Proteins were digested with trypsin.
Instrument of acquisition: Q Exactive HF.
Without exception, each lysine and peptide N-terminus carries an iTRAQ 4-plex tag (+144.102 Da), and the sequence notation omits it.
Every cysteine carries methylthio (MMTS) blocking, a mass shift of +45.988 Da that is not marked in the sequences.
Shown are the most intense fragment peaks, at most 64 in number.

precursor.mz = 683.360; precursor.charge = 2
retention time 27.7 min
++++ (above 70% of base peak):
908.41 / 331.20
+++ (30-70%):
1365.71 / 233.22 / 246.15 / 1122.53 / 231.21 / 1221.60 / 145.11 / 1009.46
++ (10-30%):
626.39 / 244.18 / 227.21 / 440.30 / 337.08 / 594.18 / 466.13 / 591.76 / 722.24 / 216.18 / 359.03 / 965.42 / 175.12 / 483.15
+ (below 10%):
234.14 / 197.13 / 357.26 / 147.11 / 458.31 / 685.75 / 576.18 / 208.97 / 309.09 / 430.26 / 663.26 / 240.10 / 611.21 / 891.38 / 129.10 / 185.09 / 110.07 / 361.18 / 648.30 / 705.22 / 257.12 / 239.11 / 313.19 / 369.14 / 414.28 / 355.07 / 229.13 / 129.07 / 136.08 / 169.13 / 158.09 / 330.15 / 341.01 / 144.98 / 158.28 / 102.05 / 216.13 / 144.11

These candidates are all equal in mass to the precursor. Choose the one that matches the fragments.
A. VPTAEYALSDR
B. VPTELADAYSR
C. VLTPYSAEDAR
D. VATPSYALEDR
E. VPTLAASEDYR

Answer: C, VLTPYSAEDAR. Match counts for b and y ions: 3 for A, 3 for B, 10 for C, 3 for D and 4 for E.

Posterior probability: 99%
Peak annotations:
- 102.05: immonium E
- 136.08: immonium Y
- 145.11: tag ion
- 158.09: y1-NH3
- 175.12: y1
- 216.18: a1
- 229.13: y2-NH3
- 244.18: b1
- 246.15: y2
- 357.26: b2
- 361.18: y3
- 440.30: b3-H2O
- 458.31: b3
- 648.30: y6
- 663.26: internal-PYSAED
- 891.38: y8-NH3
- 908.41: y8
- 1009.46: y9
- 1122.53: y10
- 1365.71: prec